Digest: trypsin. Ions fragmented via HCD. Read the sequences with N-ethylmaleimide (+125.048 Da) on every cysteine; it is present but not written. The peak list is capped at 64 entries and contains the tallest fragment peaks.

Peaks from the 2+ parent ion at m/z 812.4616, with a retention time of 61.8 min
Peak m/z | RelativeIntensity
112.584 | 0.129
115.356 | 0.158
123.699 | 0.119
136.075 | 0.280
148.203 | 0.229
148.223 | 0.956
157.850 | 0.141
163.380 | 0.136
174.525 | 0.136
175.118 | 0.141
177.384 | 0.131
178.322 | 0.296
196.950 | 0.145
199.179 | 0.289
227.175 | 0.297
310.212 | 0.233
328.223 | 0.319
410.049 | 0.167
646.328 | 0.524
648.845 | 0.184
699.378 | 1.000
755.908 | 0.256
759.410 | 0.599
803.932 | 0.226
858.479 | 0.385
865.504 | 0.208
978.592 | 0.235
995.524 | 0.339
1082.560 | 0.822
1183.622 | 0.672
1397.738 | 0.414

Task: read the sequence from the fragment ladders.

With m/z 812.4616 and charge 2+, the precursor has a neutral mass of 1622.909 Da.

Reading from the C-terminal end, the y series starts at water plus a proton (19.018):
y1 175.118: +156.100 = R
y? 646.328: +471.210 = a stretch that the mass alone does not identify
y? 759.410: +113.082 = L/I
y? 858.479: +99.069 = V
y? 995.524: +137.045 = H
y? 1082.560: +87.036 = S
y? 1183.622: +101.062 = T
y? 1397.738: +214.116 = a mass that would fit L/I + T
Subtract the last y ion from the whole peptide (MH+): 226.18 = possibly L/I + L/I

b series read N-terminus first; origin at a proton (1.007):
b2 227.175: +226.168 = possibly L/I + L/I
b3 328.223: +101.048 = T
b? 865.504: +537.281 = a stretch that the mass alone does not identify
b? 978.592: +113.088 = L/I

The complement of y 1183.622 lies 113.08 from b 328.223: L/I

Reading, N- to C-terminus: <226.168>TLTSHVL<471.210>R (unresolved stretches are given as masses). L = Leu or Ile.

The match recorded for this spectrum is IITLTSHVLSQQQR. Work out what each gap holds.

226.168: II, 226.168 by calculation
471.210: SQQQ, 471.208 by calculation
Total: 1622.910 Da calculated, 1622.909 Da from the precursor.

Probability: 0.99
Interpreted peaks: y1+ = 175.118; y5+ = 646.328; y6+ = 759.410; y7+ = 858.479; y8+ = 995.524; y9+ = 1082.560; y10+ = 1183.622; y11++ = 648.845; y12+ = 1397.738; y12++ = 699.378; y13++ = 755.908; b2+ = 227.175; b3+ = 328.223; b8+ = 865.504; b9+ = 978.592; b3-H2O+ = 310.212; a2+ = 199.179; precursor-NH3++ = 803.932